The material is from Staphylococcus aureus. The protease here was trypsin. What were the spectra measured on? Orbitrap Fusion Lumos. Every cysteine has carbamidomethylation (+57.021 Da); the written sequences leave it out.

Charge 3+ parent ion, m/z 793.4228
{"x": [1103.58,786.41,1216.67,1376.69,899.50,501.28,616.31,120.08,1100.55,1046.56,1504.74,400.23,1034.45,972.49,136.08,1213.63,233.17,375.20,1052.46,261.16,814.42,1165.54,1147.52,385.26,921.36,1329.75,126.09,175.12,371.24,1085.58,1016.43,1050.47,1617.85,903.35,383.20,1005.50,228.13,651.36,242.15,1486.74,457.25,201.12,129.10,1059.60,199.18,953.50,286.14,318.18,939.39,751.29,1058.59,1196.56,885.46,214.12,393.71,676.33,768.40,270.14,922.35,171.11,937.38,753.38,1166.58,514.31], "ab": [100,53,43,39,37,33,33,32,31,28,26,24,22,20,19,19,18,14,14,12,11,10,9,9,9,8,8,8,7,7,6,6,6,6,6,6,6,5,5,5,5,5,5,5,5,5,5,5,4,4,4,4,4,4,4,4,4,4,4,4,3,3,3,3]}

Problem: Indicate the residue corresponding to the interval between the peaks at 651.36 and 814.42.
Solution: Difference 163.06, in line with tyrosine (Y) (residue mass 163.06).

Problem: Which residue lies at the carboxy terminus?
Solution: R = arginine.

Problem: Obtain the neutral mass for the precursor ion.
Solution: M = (m/z − 1.00728) × 3 = 2377.247 Da.

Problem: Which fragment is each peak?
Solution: imm F (120.08), imm Y (136.08), y1 (175.12), a2 (233.17), b2 (261.16), b3 (375.20), y3 (385.26), y4 (514.31), y5 (651.36), y6 (814.42), y7 (885.46), y8 (972.49), y9 (1100.55), y10 (1213.63), y11 (1376.69), y12-H2O (1486.74), y12 (1504.74), y13 (1617.85)

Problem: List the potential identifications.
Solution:
1) FLNVSSLIQYIQSAYHEPLR, 0.99

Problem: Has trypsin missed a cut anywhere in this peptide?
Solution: Zero.

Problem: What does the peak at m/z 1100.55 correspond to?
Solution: It is y9 at m/z 1100.55: the last 9 residues (QSAYHEPLR), charge 1+.